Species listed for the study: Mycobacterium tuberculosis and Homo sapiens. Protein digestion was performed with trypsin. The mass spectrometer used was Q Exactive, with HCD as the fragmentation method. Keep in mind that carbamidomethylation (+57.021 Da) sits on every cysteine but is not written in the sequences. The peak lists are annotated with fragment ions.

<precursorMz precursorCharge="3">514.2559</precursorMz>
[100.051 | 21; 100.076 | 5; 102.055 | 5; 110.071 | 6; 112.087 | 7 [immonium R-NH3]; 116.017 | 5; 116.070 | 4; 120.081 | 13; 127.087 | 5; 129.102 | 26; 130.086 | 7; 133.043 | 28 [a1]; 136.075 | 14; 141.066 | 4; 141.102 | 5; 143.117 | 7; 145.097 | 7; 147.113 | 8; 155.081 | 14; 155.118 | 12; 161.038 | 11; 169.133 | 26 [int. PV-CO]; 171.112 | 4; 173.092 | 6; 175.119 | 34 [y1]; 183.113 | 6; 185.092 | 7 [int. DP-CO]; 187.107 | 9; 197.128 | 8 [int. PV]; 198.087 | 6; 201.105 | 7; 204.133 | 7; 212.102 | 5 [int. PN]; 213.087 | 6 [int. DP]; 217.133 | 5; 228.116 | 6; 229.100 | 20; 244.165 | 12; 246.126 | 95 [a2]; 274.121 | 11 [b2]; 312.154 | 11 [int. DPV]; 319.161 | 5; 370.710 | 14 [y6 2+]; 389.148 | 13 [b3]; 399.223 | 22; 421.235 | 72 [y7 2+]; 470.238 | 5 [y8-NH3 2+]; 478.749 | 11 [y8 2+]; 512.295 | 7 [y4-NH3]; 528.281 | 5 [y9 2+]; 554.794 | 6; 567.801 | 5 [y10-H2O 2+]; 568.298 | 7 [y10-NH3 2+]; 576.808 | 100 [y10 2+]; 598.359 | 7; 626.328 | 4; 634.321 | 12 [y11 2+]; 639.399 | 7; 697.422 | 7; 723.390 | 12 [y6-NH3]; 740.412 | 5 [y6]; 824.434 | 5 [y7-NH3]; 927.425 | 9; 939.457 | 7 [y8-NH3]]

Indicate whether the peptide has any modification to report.
The answer is no.

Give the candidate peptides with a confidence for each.
CLDPVDTPNPTRR, probability 99%